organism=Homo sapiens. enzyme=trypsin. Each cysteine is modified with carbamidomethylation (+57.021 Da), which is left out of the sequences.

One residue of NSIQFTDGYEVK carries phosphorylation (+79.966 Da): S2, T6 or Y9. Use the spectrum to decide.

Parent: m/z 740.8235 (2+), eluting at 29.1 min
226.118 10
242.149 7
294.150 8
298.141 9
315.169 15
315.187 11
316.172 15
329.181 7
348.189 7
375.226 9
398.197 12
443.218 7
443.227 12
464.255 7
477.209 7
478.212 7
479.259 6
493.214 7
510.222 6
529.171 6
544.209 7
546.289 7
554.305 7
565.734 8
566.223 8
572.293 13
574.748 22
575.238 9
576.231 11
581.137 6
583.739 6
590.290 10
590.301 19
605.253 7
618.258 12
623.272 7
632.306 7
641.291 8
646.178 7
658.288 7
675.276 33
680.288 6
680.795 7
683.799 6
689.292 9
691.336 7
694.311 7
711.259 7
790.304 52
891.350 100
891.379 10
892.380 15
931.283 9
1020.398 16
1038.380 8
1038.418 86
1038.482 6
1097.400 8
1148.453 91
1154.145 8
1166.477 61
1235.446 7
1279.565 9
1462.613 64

Site assignment: Y9 (NSIQFTDGY(+79.97)EVK). The site that agrees with y4 at 618.258, b6 at 691.336 and y6 at 790.304 is Y9 and not T6. On the basis of y7 at 891.350, y8 at 1038.418 and y9 at 1166.477, the site that fits is Y9, not S2.

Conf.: 0.99
Identified fragments: int IQ at 242.149, b3-NH3 at 298.141, b3 at 315.169, int SIQ at 329.181, y3 at 375.226, b4 at 443.227, int GY(+79.97)EV at 529.171, b5-H2O at 572.293, y9-H2O++ at 574.748, y9-NH3++ at 575.238, y9++ at 583.739, b5 at 590.290, y4 at 618.258, y5 at 675.276, y11++ at 683.799, b6 at 691.336, y6 at 790.304, y7 at 891.350, y8-H2O at 1020.398, y8 at 1038.418, y9-H2O at 1148.453, y9 at 1166.477, b10 at 1235.446, y10 at 1279.565